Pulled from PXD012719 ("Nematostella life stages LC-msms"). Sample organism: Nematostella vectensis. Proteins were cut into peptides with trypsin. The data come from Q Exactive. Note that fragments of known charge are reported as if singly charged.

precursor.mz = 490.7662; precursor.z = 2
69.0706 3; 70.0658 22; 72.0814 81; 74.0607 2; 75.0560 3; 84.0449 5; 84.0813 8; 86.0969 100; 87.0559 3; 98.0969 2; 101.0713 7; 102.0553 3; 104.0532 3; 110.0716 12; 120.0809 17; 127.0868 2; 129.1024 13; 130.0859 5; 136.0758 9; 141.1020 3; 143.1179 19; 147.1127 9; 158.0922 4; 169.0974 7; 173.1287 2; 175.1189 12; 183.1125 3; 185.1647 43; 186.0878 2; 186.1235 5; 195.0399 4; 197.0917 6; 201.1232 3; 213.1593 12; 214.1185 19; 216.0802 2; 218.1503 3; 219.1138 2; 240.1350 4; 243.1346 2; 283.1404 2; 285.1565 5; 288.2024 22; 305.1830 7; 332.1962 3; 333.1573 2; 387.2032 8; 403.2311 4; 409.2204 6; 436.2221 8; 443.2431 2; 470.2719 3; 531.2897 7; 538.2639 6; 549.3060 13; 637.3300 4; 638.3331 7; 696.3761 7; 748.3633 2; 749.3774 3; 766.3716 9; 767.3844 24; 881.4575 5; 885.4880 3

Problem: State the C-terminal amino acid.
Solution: Lysine (K)

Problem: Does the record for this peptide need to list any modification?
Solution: No reportable modification.

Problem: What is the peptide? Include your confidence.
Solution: VNAFLMSAK
Estimated confidence: 0.99
Other candidates: none

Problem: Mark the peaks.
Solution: 86.10 is imm(L/I) | 72.08 is imm(V) | 214.12 is b2 | 120.08 is imm(F) | 129.10 is y1-H2O | 549.31 is y5 | 147.11 is y1 | 436.22 is y4 | 84.08 is imm(K-NH3) | 696.38 is y6 | 305.18 is y3 | 197.09 is b2-NH3 | 186.12 is a2 | 285.16 is b3 | 881.46 is y8 | 130.09 is y1-NH3 | 158.09 is internal NA-CO | 201.12 is y2-NH3 | 104.05 is imm(M) | 332.20 is internal AFL | 87.06 is imm(N) | 218.15 is y2 | 186.09 is internal NA | 333.16 is internal NAF | 219.11 is internal AF